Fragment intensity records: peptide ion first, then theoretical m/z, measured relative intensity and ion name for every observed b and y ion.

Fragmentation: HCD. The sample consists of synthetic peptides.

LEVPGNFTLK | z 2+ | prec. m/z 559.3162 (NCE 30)
(147.113, 50) = y1
(243.134, 949) = b2
(342.202, 80) = b3
(361.245, 20) = y3
(388.719, 360) = y7 2+
(438.253, 90) = y8 2+
(508.313, 20) = y4
(622.356, 20) = y5
(679.377, 60) = y6
(776.430, 999) = y7
(875.499, 240) = y8
(1004.541, 30) = y9

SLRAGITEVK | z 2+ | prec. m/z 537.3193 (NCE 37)
(147.113, 420) = y1
(201.123, 30) = b2
(246.181, 300) = y2
(350.211, 30) = b7 2+
(357.224, 80) = b3
(375.224, 10) = y3
(414.732, 20) = b8 2+
(476.271, 20) = y4
(485.283, 40) = b5
(598.367, 150) = b6
(646.377, 10) = y6
(699.415, 180) = b7
(717.414, 30) = y7
(828.457, 999) = b8
(927.526, 80) = b9

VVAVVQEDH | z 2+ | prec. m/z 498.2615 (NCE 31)
(156.077, 440) = y1
(199.144, 669) = b2
(270.181, 430) = b3
(271.104, 160) = y2
(314.140, 40) = y5 2+
(363.674, 10) = y6 2+
(369.250, 80) = b4
(400.146, 170) = y3
(528.205, 190) = y4
(627.273, 500) = y5
(726.342, 280) = y6
(797.379, 999) = y7
(840.446, 30) = b8
(896.447, 90) = y8

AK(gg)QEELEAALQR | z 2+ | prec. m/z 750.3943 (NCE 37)
(175.119, 300) = y1
(303.178, 120) = y2
(314.182, 200) = b2
(407.209, 20) = b6 2+
(416.262, 140) = y3
(442.241, 170) = b3
(487.299, 210) = y4
(558.336, 549) = y5
(571.283, 30) = b4
(687.378, 440) = y6
(700.326, 50) = b5
(714.876, 10) = y11 2+
(800.462, 519) = y7
(929.505, 569) = y8
(942.453, 10) = b7
(1013.490, 10) = b8
(1058.548, 849) = y9
(1186.606, 999) = y10

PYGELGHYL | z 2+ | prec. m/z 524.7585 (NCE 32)
(132.102, 110) = y1
(261.123, 380) = b2
(295.165, 320) = y2
(318.145, 170) = b3
(377.680, 679) = b7 2+
(432.224, 380) = y3
(447.187, 190) = b4
(459.211, 110) = b8 2+
(489.246, 310) = y4
(560.271, 50) = b5
(602.330, 290) = y5
(617.293, 220) = b6
(731.372, 100) = y6
(754.352, 539) = b7
(788.394, 999) = y7
(917.415, 20) = b8
(951.457, 819) = y8

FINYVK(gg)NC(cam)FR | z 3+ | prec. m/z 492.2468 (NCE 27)
(175.119, 130) = y1
(241.613, 20) = y3 2+
(261.160, 400) = b2
(298.634, 20) = y4 2+
(322.187, 190) = y2
(375.203, 280) = b3
(419.703, 420) = y5 2+
(440.240, 20) = b6 2+
(469.237, 450) = y6 2+
(482.218, 340) = y3
(538.266, 150) = b4
(550.769, 719) = y7 2+
(596.261, 999) = y4
(607.790, 929) = y8 2+
(637.334, 70) = b5
(664.332, 210) = y9 2+
(838.399, 669) = y5
(879.472, 10) = b6
(937.467, 380) = y6
(1100.531, 50) = y7

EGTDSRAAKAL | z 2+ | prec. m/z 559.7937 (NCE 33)
(132.102, 220) = y1
(187.071, 20) = b2
(203.139, 360) = y2
(288.119, 100) = b3
(323.643, 10) = b6 2+
(331.234, 120) = y3
(358.724, 190) = y7 2+
(359.162, 20) = b7 2+
(402.271, 30) = y4
(403.146, 10) = b4
(416.238, 30) = y8 2+
(458.728, 20) = b9 2+
(466.762, 50) = y9 2+
(473.308, 10) = y5
(490.178, 20) = b5
(494.246, 999) = b10 2+
(495.272, 160) = y10 2+
(646.279, 80) = b6
(716.441, 140) = y7
(717.316, 110) = b7
(788.353, 559) = b8
(831.468, 180) = y8
(916.448, 450) = b9
(932.516, 40) = y9
(987.485, 40) = b10
(989.537, 90) = y10